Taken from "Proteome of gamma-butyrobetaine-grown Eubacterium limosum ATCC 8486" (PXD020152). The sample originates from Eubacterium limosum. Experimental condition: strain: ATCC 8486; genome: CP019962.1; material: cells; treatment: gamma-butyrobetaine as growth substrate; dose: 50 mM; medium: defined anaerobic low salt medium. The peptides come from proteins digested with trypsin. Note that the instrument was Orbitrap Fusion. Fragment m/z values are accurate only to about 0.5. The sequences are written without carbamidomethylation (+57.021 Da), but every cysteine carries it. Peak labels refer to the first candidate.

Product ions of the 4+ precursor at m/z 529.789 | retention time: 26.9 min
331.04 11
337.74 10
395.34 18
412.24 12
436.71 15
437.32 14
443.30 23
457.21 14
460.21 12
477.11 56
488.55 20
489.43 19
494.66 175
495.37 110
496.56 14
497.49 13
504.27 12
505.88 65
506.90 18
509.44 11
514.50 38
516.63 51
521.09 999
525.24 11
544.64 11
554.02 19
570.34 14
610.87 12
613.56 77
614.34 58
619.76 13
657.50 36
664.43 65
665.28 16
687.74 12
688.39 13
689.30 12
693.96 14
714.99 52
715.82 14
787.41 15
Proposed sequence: unidentified
Observed mass: 2115.127 Da